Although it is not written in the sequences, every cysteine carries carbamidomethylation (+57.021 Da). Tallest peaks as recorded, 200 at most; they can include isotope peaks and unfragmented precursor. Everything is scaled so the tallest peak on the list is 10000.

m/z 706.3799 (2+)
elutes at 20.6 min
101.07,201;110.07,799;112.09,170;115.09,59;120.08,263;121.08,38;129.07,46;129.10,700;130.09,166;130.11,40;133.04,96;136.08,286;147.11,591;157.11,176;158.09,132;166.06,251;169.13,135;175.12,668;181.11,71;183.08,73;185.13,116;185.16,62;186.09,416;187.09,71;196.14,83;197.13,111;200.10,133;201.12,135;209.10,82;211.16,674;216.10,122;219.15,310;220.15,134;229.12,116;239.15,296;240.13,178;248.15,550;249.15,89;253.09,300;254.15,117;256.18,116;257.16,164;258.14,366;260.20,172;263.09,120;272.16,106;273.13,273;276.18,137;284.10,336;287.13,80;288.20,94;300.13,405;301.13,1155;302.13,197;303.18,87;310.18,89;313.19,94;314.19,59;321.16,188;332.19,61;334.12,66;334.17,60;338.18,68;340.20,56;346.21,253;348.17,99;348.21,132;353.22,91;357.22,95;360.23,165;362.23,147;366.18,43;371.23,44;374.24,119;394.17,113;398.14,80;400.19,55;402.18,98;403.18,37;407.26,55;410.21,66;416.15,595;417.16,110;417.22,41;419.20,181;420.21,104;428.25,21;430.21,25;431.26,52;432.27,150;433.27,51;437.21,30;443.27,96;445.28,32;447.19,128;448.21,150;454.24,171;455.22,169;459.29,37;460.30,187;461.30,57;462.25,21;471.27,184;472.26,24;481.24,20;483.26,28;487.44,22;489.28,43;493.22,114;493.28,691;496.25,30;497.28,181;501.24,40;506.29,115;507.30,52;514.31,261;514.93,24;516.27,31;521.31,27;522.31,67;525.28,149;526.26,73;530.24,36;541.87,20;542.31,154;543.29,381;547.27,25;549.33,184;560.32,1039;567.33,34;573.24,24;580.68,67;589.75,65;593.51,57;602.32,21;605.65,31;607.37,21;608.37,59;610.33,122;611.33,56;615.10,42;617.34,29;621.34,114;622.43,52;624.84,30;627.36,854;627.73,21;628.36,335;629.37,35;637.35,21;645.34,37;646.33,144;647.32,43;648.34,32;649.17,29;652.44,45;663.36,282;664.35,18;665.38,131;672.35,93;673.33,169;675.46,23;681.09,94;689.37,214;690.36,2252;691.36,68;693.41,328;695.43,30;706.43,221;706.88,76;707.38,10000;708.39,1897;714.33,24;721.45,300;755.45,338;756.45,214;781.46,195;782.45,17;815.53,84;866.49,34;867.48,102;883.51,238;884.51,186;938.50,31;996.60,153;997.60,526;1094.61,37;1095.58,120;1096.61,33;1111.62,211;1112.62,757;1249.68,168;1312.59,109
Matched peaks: 175.12 y1; 303.18 y2; 417.22 y3; 627.36 y5; 755.45 y6; 883.51 y7; 996.60 y8; 1111.62 y9; 624.84 y10^2; 301.13 b2; 416.15 b3; 157.11 y1-H2O; 158.09 y1-NH3; 400.19 y3-NH3; 610.33 y5-NH3; 866.49 y7-NH3; 398.14 b3-H2O; 273.13 a2; 366.18 int(HDL); 101.07 immonium Q; 110.07 immonium H; 112.09 immonium R-NH3; 136.08 immonium Y; 302.13 b2+i; 417.16 b3+i; 611.33 y5-NH3+i; 628.36 y5+i; 756.45 y6+i; 884.51 y7+i
ID: YHDLQKPLNQR
How sure: 0.90
Modifications: none
Monoisotopic mass: 1410.7368 Da
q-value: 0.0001
Measured neutral mass: 1410.745 Da
Order not fixed by the main ion series: P7-L8

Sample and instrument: The sample is from Schistosoma mansoni. Sample details: material: male head; time: adult, 45 days after mouse infection; sex: male. Protease: trypsin.